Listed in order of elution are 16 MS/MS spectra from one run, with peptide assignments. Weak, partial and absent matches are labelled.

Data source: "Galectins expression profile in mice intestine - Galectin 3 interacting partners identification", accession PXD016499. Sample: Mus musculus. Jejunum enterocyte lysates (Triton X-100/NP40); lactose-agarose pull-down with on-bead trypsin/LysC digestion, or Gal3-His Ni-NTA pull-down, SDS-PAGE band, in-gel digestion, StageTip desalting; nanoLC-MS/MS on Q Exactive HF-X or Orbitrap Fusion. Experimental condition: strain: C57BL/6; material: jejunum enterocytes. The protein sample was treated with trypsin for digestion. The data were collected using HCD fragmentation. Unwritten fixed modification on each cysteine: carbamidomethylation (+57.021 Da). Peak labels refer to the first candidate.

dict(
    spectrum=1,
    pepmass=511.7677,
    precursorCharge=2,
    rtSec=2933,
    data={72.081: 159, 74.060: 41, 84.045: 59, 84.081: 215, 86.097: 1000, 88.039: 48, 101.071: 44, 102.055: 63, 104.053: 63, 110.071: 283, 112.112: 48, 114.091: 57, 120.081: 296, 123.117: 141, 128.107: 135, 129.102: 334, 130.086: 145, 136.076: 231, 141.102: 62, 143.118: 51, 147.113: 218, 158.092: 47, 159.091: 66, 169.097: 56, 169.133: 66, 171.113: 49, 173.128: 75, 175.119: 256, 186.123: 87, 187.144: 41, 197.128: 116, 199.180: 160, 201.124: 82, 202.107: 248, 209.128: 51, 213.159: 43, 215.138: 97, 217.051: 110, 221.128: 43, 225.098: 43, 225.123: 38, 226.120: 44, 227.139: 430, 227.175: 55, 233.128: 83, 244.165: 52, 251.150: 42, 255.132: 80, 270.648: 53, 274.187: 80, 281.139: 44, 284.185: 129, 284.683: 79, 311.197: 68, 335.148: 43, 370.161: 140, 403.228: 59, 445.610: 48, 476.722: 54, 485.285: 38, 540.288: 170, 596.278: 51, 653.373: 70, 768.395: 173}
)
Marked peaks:
72.081 immonium V
84.045 immonium E-H2O
86.097 immonium L/I
88.039 immonium D
102.055 immonium E
110.071 immonium H
158.092 y(1)-NH3
175.119 y(1)
227.139 a(2)
255.132 b(2)
270.648 y(4)++
274.187 y(2)
370.161 b(3)
403.228 y(3)
540.288 y(4)
653.373 y(5)
768.395 y(6)
Match: (+26)-DIDIHEVR - good, 85%
Error: +1.6 ppm | Intensity explained: 42%

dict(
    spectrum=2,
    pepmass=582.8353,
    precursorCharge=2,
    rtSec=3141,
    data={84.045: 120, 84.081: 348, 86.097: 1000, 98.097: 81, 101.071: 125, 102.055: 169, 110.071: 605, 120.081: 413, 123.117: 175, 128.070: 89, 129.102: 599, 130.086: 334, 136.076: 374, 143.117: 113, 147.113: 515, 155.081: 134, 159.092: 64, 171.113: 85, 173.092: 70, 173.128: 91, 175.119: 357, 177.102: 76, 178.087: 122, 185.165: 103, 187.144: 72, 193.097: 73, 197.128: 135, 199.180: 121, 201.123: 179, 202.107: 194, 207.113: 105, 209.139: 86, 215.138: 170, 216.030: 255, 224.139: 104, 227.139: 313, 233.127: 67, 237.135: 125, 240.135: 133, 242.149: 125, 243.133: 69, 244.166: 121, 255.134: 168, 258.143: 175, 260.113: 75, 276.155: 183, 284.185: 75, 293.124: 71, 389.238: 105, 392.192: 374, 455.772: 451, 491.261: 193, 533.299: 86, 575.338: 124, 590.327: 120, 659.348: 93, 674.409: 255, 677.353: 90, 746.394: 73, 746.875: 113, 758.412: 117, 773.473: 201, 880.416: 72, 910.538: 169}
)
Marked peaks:
84.045 immonium E-H2O
84.081 immonium K-NH3
86.097 immonium L/I
98.097 a(1)
102.055 immonium E
110.071 immonium H
129.102 y(1)-H2O
130.086 y(1)-NH3
147.113 y(1)
209.139 internal-HV-CO
215.138 internal-LE-CO
227.139 a(2)
237.135 internal-HV
243.133 internal-LE
255.134 b(2)
258.143 y(2)-H2O
276.155 y(2)
389.238 y(3)
392.192 b(3)
455.772 y(8)++
491.261 b(4)
575.338 y(5)
590.327 b(5)
659.348 b(6)-H2O
674.409 y(6)
677.353 b(6)
758.412 b(7)-H2O
773.473 y(7)
910.538 y(8)
Match: (+26)-VEHVVSVLEK - fair, 75%

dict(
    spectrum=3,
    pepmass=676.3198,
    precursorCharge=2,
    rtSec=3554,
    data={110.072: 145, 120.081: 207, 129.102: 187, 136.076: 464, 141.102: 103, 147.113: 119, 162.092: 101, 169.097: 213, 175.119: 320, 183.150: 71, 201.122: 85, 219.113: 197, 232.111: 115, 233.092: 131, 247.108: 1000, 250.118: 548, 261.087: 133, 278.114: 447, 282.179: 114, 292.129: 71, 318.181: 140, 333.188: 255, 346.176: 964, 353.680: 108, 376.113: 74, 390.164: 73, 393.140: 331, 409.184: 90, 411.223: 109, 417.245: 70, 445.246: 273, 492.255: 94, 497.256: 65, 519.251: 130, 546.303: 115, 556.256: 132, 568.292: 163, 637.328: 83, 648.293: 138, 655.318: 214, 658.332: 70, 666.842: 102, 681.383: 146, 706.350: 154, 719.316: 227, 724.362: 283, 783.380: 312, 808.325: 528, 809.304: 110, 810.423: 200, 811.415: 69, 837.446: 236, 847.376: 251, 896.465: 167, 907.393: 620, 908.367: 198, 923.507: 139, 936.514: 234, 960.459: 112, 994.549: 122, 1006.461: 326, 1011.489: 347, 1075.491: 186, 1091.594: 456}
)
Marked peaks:
136.076 immonium Y
162.092 a(1)
175.119 y(1)
219.113 a(2)
247.108 b(2)
318.181 a(3)
333.188 y(3)
346.176 b(3)
445.246 b(4)
519.251 y(5)
648.293 y(6)
808.325 y(7)
907.393 y(8)
1006.461 y(9)
Match: (+26)-YGVVVCEADTGR - good, 85%
Error: +0.9 ppm | Intensity explained: 39%

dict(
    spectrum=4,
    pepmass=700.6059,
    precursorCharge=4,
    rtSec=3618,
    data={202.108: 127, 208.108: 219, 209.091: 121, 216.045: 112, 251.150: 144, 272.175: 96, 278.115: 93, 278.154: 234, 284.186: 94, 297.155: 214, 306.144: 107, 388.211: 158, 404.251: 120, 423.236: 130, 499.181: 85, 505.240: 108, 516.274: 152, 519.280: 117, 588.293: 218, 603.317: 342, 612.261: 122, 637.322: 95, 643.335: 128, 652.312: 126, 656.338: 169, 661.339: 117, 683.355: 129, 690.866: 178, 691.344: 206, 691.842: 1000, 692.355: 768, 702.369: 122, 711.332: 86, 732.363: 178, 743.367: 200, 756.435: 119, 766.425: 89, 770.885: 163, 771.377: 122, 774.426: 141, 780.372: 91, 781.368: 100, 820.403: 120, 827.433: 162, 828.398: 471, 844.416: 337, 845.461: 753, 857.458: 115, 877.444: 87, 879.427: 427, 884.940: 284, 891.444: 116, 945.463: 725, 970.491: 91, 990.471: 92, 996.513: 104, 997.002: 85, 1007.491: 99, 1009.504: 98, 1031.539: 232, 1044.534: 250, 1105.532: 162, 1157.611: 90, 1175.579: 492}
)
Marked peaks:
251.150 b(2)
388.211 b(3)
404.251 y(4)
423.236 b(8)++
499.181 internal-DEH(ox)T
516.274 b(9)++
519.280 y(5)
643.335 b(6)-H2O
652.312 y(17)+++
656.338 y(6)
661.339 b(6)
743.367 y(7)
770.885 y(14)++
771.377 b(13)++
774.426 b(7)
828.398 y(15)++
844.416 y(8)
845.461 b(8)
884.940 y(16)++
945.463 y(9)
1031.539 b(9)
1044.534 y(10)
1157.611 y(11)
Match: LHHVSSLAWLDEH(ox)TLVTTSHDASVK - fair, 70%

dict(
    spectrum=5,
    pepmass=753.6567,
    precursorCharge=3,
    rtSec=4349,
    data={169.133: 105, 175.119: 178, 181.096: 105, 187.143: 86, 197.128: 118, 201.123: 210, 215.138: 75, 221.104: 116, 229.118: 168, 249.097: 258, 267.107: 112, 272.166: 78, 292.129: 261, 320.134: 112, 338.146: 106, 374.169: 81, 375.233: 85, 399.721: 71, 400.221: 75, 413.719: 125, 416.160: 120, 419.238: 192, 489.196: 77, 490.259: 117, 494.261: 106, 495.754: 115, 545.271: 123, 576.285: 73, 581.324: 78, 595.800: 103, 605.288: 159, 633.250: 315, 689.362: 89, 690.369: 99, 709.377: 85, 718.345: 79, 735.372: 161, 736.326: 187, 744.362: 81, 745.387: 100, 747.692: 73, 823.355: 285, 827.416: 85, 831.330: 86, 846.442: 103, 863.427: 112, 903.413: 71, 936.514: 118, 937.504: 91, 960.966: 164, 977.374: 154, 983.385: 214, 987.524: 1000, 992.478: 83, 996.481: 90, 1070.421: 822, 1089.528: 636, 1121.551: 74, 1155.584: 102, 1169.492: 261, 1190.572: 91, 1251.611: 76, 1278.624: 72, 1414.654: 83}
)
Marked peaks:
175.119 y(1)
375.233 y(3)
490.259 y(4)
605.288 y(5)
633.250 b(5)
736.326 y(6)
823.355 y(7)
977.374 b(8)
983.385 y(8)
1070.421 y(9)
1169.492 y(10)
Match: (ac)-M(ox)TVNESEQLVSCSMDDTVR - fair, 80%

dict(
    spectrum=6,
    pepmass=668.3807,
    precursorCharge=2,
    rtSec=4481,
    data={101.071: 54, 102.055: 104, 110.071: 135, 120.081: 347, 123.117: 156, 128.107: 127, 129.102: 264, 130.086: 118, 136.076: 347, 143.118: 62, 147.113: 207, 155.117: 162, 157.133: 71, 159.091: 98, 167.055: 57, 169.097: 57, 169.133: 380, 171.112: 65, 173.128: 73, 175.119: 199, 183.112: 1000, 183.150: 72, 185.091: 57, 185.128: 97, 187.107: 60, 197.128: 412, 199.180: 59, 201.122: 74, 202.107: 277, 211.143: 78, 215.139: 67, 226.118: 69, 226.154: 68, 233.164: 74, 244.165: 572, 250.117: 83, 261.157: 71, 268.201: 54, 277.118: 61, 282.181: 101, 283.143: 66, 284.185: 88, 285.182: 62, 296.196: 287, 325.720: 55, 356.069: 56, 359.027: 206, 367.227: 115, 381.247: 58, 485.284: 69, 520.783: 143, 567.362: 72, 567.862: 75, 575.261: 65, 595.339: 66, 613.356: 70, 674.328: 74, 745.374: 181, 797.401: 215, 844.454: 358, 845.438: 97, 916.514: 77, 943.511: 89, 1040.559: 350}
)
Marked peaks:
102.055 immonium E
129.102 y(1)-H2O
130.086 y(1)-NH3
147.113 y(1)
155.117 a(2)
183.112 b(2)
226.154 y(2)-H2O
244.165 y(2)
268.201 a(3)
296.196 b(3)
520.783 y(10)++
575.261 y(5)
674.328 y(6)
745.374 y(7)
943.511 y(9)
1040.559 y(10)
Match: (+26)-VGIPVVAVESDPK - good, 85%
Error: +1.7 ppm | Intensity explained: 39%

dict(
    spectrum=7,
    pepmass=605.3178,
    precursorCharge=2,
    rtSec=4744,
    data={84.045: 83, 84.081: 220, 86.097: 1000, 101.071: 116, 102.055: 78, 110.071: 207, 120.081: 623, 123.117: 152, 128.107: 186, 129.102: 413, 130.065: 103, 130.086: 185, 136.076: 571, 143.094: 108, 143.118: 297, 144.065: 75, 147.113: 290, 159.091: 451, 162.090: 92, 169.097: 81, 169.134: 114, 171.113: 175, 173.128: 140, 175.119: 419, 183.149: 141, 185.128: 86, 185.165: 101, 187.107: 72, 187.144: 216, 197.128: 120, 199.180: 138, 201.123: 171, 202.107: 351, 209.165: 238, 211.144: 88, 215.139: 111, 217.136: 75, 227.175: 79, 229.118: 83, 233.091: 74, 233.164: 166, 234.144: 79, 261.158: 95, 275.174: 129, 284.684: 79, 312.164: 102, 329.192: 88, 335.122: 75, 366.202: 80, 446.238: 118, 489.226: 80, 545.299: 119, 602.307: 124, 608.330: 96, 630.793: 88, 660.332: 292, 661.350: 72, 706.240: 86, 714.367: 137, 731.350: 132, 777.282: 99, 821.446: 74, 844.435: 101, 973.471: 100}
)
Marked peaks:
84.045 immonium E-H2O
86.097 immonium L/I
102.055 immonium E
175.119 y(1)
209.165 a(2)
312.164 y(3)-NH3
329.192 y(3)
366.202 b(3)
489.226 y(4)
602.307 y(5)
608.330 b(5)
731.350 y(6)
844.435 y(7)
973.471 y(8)
Match: (+26)-PLELELCPGR - good, 85%
Error: -1.1 ppm | Intensity explained: 25%

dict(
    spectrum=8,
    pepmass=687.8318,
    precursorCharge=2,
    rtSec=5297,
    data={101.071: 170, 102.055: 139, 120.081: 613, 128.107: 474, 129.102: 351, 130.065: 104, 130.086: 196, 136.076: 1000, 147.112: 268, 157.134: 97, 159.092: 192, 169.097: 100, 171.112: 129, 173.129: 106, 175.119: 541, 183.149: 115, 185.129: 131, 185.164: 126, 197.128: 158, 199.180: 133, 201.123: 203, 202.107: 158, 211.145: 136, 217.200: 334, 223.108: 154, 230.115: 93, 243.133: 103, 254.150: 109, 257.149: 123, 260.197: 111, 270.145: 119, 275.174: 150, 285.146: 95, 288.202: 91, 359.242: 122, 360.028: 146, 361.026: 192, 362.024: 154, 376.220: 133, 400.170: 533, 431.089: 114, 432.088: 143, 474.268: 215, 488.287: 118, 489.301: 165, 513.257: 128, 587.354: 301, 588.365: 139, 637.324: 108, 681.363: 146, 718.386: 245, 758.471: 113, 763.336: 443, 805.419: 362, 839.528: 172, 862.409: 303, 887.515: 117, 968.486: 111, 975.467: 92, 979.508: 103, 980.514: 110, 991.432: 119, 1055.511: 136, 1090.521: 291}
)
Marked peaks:
102.055 immonium E
128.107 a(1)
175.119 y(1)
257.149 a(2)
285.146 b(2)
400.170 b(3)
488.287 y(4)
513.257 b(4)
763.336 y(6)
862.409 y(7)
1090.521 y(9)
Match: (ac)-LEDLVCDVVDR - good, 85%
Error: -0.5 ppm | Intensity explained: 25%

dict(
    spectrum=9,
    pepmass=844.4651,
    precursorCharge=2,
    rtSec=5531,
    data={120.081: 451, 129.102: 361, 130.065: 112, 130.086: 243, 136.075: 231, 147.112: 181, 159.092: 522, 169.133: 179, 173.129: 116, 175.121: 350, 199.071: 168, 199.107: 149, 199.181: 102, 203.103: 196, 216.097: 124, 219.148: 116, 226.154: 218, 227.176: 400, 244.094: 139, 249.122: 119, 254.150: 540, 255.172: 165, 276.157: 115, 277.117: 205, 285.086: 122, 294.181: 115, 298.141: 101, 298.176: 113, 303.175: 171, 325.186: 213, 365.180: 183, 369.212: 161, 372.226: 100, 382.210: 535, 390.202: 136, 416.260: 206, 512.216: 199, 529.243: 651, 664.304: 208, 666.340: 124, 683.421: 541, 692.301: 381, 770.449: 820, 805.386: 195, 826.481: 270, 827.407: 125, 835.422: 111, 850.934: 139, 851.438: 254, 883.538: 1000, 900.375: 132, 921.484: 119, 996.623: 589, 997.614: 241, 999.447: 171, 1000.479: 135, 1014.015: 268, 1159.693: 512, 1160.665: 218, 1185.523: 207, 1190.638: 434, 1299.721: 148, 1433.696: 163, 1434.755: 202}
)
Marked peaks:
136.075 immonium Y
175.121 y(1)
199.181 internal-IL-CO
226.154 a(2)
227.176 internal-IL
254.150 b(2)
298.176 internal-LSP
303.175 y(2)
325.186 b(3)
365.180 b(4)-NH3
369.212 internal-LSPA
382.210 b(4)
416.260 y(3)
512.216 b(5)-NH3
529.243 b(5)
683.421 y(6)
692.301 b(6)
770.449 y(7)
805.386 b(7)
883.538 y(8)
996.623 y(9)
1159.693 y(10)
1434.755 y(13)
Match: (+26)-INAGM(ox)YILSPAVLQR - good, 85%
Error: +1.7 ppm | Intensity explained: 52%

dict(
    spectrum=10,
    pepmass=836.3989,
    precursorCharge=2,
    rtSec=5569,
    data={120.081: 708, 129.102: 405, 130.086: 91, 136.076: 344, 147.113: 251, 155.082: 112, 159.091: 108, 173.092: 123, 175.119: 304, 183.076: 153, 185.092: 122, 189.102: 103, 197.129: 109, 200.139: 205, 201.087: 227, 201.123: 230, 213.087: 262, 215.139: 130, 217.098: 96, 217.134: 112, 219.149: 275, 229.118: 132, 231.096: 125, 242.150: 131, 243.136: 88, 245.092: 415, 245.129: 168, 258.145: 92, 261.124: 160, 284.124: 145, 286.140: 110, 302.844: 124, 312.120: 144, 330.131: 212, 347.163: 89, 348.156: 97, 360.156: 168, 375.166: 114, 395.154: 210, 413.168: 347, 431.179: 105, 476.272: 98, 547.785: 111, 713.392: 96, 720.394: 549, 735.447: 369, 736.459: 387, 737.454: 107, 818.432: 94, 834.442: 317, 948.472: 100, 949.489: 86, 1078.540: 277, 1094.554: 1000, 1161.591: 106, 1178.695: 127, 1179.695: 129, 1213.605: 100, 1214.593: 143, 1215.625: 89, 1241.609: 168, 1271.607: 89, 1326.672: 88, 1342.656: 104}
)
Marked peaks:
120.081 immonium F
129.102 y(1)-H2O
130.086 y(1)-NH3
147.113 y(1)
173.092 a(2)
183.076 b(2)-H2O
201.087 b(2)
312.120 b(3)-H2O
330.131 b(3)
360.156 internal-PFD
375.166 internal-P(ox)FN
413.168 b(4)-H2O
431.179 b(4)
476.272 y(4)
547.785 y(9)++
720.394 y(6)
834.442 y(7)
1094.554 y(9)
1241.609 y(10)
1342.656 y(11)
Match: EAETFP(ox)FNPFDLTK - fair, 75%

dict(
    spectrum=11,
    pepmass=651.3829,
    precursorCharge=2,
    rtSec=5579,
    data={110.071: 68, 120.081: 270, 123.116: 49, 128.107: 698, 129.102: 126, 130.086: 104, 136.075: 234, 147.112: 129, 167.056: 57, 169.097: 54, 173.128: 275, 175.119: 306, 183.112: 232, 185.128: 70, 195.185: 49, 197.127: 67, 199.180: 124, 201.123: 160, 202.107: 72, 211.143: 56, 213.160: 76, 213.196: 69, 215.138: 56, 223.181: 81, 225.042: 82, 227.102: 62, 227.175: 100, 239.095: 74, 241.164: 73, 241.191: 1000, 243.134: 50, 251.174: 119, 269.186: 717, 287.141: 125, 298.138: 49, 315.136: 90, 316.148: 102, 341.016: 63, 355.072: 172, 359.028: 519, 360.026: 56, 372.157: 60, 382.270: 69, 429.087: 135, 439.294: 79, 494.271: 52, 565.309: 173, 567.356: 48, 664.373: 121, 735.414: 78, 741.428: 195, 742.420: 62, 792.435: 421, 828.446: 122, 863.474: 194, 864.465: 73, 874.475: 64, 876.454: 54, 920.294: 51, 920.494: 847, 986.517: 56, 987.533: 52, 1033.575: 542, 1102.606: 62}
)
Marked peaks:
128.107 a(1)
136.075 immonium Y
175.119 y(1)
199.180 internal-LL-CO
227.175 internal-LL
241.191 a(2)
251.174 b(2)-H2O
269.186 b(2)
382.270 b(3)
439.294 b(4)
494.271 y(4)
565.309 y(5)
664.373 y(6)
735.414 y(7)
792.435 y(8)
863.474 y(9)
920.494 y(10)
1033.575 y(11)
Match: (ac)-LLLGAGAVAYGVR - fair, 75%

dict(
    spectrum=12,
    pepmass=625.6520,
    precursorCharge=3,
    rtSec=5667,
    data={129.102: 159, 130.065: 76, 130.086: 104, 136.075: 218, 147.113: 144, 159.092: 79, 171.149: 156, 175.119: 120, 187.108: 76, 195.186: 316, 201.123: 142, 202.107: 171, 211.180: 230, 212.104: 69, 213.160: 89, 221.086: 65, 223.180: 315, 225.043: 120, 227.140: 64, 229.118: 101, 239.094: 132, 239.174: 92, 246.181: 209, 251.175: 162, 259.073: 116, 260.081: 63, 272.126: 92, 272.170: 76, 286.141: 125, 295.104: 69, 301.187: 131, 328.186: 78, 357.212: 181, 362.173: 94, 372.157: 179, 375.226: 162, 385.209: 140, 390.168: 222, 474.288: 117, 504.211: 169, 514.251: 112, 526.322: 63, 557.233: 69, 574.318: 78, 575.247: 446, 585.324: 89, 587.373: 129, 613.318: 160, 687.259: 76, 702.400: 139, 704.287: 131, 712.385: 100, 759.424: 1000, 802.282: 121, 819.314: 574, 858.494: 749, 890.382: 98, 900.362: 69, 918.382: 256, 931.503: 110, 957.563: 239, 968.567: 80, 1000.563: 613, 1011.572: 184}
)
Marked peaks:
129.102 y(1)-H2O
130.086 y(1)-NH3
147.113 y(1)
201.123 internal-SI
213.160 internal-LV
229.118 internal-DL
246.181 y(2)
259.073 b(2)-H2O
272.126 internal-VGD
286.141 internal-GDL
328.186 internal-DLV
357.212 y(3)-H2O
362.173 a(3)
372.157 b(3)-H2O
375.226 y(3)
385.209 internal-VGDL
390.168 b(3)
474.288 y(4)
504.211 b(4)
557.233 b(5)-H2O
575.247 b(5)
587.373 y(5)
687.259 b(6)-NH3
702.400 y(6)
704.287 b(6)
759.424 y(7)
802.282 b(7)-NH3
819.314 b(7)
858.494 y(8)
900.362 b(8)-H2O
918.382 b(8)
957.563 y(9)
Match: (ac)-M(ox)SINAEDVVVGDLVEVK - good, 90%
Error: -0.1 ppm | Intensity explained: 60%

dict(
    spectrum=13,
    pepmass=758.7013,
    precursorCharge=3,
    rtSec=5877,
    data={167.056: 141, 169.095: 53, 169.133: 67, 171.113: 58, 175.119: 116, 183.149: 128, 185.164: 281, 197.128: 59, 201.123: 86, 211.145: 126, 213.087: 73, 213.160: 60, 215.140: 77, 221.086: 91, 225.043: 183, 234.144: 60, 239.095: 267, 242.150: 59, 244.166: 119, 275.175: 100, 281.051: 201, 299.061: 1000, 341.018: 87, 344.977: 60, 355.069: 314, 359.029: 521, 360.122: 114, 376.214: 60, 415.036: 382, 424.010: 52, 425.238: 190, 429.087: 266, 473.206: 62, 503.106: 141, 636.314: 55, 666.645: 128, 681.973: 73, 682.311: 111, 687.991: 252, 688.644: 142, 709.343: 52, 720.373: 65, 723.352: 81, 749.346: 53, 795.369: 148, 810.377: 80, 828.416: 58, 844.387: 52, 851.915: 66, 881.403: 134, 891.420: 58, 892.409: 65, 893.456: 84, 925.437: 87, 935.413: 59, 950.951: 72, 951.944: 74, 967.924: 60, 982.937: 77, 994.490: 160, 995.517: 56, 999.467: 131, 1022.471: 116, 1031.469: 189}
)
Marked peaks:
185.164 a(2)
213.160 b(2)
234.144 y(2)
425.238 b(4)
682.311 y(12)++
795.369 y(14)++
851.915 y(15)++
893.456 b(8)-H2O
925.437 y(16)++
982.937 y(17)++
999.467 y(18)-CH4SO++
1022.471 y(18)-H2O++
1031.469 y(18)++
Match: LVPDM(ox)IPEVVSEQVSSYLSK and a calcium ion in place of two protons (+37.947 Da), position not fixed by the fragments - tentative, 40%

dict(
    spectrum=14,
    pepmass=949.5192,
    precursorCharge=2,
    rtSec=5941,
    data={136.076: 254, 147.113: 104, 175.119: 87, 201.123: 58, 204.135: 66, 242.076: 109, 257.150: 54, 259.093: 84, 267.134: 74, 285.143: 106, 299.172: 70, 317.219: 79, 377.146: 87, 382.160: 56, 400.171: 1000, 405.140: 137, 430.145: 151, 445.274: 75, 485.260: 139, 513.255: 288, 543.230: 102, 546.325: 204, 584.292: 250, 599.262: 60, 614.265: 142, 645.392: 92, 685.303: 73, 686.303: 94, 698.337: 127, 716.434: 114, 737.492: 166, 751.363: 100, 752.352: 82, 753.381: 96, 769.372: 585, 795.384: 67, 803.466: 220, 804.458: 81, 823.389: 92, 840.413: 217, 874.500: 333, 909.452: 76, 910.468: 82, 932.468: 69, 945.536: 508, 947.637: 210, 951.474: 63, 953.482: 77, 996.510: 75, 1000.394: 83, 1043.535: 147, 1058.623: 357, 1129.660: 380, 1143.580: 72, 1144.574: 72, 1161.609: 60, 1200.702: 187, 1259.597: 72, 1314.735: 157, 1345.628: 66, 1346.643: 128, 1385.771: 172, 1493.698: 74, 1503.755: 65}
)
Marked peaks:
147.113 y(1)
201.123 y(2)-NH3
257.150 a(2)
267.134 b(2)-H2O
285.143 b(2)
299.172 internal-IAN
317.219 y(3)
382.160 b(3)-H2O
400.171 b(3)
445.274 y(4)
485.260 a(4)
513.255 b(4)
546.325 y(5)
584.292 b(5)
645.392 y(6)
698.337 b(6)
716.434 y(7)
751.363 b(7)-H2O
752.352 b(7)-NH3
769.372 b(7)
803.466 y(8)
823.389 b(8)-NH3
840.413 b(8)
874.500 y(9)
945.536 y(10)
953.482 b(9)
1058.623 y(11)
1129.660 y(12)
1200.702 y(13)
1314.735 y(14)
1385.771 y(15)
Match: (ac)-LEDIANAALAASAVTQVAK - good, 85%
Error: +4.3 ppm | Intensity explained: 66%

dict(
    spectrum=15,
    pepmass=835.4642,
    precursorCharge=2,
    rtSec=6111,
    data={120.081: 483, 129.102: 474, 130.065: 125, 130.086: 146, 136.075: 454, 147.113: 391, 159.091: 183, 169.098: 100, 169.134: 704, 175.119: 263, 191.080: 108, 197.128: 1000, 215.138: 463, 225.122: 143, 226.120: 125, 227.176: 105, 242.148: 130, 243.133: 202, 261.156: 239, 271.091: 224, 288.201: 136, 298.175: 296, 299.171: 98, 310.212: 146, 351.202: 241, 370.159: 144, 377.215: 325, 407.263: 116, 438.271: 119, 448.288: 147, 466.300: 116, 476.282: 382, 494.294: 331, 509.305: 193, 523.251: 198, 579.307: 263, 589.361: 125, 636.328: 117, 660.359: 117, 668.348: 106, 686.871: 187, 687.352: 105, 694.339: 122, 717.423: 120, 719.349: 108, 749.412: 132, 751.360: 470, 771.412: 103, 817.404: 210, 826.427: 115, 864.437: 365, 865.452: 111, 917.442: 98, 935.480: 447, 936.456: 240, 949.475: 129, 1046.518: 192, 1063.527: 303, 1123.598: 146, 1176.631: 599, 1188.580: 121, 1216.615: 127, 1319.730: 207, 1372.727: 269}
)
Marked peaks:
120.081 immonium F
129.102 y(1)-H2O
130.086 y(1)-NH3
147.113 y(1)
169.134 a(2)
197.128 b(2)
242.148 internal-LQ
298.175 b(3)
310.212 internal-PVL
377.215 b(4)-H2O
407.263 y(3)
438.271 internal-PVLQ
466.300 a(5)
476.282 b(5)-H2O
494.294 b(5)
509.305 internal-PVLQA
579.307 y(5)
589.361 b(6)-H2O
686.871 y(13)++
694.339 y(6)
717.423 b(7)-H2O
751.360 y(7)
864.437 y(8)
935.480 y(9)
1046.518 y(10)-NH3
1063.527 y(10)
1176.631 y(11)
1372.727 y(13)
Match: (+26)-LGTPVLQALGDGDFIK - fair, 75%

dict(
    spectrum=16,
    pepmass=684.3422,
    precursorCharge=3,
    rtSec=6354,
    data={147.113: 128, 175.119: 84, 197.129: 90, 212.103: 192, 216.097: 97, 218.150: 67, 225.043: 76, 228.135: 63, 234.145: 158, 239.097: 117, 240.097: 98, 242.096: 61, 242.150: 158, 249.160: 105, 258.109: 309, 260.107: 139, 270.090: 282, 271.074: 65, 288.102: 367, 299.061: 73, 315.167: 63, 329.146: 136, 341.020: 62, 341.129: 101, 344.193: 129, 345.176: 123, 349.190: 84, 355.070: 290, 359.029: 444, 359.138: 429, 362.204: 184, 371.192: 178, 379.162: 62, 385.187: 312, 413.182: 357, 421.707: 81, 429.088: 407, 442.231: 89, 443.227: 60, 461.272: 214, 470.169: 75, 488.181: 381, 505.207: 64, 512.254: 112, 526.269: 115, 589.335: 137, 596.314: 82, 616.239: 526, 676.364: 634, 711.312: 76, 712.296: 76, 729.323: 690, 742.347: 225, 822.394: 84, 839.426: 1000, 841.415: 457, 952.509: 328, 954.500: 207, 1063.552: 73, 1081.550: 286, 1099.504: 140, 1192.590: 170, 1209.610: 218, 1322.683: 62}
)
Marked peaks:
147.113 y(1)
216.097 internal-SQ
228.135 internal-QV
234.145 y(2)
240.097 internal-EQ-H2O
242.150 internal-QI
258.109 internal-EQ
260.107 a(2)
270.090 b(2)-H2O
271.074 b(2)-NH3
288.102 b(2)
315.167 internal-SQV
329.146 internal-AEQ
341.129 b(3)-H2O
344.193 y(3)-H2O
345.176 y(3)-NH3
359.138 b(3)
362.204 y(3)
371.192 internal-EQI
379.162 internal-YSQ
442.231 internal-AEQI
443.227 internal-SQVQ
461.272 y(4)
470.169 b(4)-H2O
488.181 b(4)
589.335 y(5)
616.239 b(5)
676.364 y(6)
711.312 b(6)-H2O
712.296 b(6)-NH3
729.323 b(6)
822.394 y(7)-NH3
839.426 y(7)
952.509 y(8)
1081.550 y(9)
1099.504 b(9)
1192.590 y(10)-NH3
1209.610 y(10)
1322.683 y(11)
Match: (ac)-NMAEQIIQEIYSQVQSK - good, 85%
Error: +0.3 ppm | Intensity explained: 67%